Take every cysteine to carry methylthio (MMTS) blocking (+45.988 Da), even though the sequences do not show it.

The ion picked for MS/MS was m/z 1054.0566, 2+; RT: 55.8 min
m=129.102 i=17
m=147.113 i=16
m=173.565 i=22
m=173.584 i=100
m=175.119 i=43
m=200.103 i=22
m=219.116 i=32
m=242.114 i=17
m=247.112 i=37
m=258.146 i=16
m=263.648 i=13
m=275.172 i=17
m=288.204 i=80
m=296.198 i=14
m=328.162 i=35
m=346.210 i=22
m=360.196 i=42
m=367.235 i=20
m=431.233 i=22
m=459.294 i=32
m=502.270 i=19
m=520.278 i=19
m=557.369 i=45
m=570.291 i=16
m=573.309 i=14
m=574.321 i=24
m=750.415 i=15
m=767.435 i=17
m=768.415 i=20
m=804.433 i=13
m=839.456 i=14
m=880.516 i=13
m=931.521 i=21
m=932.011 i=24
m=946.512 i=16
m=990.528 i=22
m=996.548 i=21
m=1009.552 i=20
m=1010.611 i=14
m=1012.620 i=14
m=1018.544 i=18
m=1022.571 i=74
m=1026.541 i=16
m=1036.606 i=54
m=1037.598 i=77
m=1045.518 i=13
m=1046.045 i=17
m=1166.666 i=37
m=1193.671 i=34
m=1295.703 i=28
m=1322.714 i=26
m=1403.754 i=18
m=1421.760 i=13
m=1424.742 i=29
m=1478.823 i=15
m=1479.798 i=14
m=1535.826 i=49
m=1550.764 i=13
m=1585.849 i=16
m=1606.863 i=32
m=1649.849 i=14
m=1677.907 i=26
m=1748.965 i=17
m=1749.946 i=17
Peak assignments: y1 +K 147.113, y5 557.369, y9 996.548, y11 +GL 1166.666, y12 +E 1295.703, y13 +E 1424.742, y18^2 1018.544, b2 +AQ 200.103, b3 +Q 328.162, b5 +LE 570.291, b14 1550.764, y1-H2O 129.102, y15-NH3 1649.849
Best candidate: AQQLELEEGLSSHQPSLIK, probability 0.99
Modifications: none | Elemental formula: C91H151N25O32 | Error: +1.4 ppm | Matched intensity: 19% | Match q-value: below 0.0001 | From protein: Utrophin (Utrn, E9Q6R7) | Location: 2016-2034 | Taxon: Mus musculus | Neutral mass: 2106.099 Da | Order not shown by the fragments: L4-E5, G9-L10, S11-Q14, P15-I18
Likely also present: M(ox)VLAAAGGVEHQQLLDLAQK/2 at m/z 1054.56, with b2 247.112, y2 275.172, y3 346.210, b3 360.196, b4 431.233, y4 459.294, b5 502.270, b6 573.309, y5 574.321, y10 1193.671, y11 1322.714, y14 1535.826, y15 1606.863, y16 1677.907

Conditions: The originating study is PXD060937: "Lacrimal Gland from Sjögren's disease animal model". Biological source: Mus musculus. Sample conditions: material: lacrimal gland; strain: BALB/c; health: healthy control; time: 38 weeks of age; extract: urea lysate, S-Trap tryptic digest. Protein cleavage by trypsin. Mass spectrometer Orbitrap Fusion ETD, fragmentation HCD.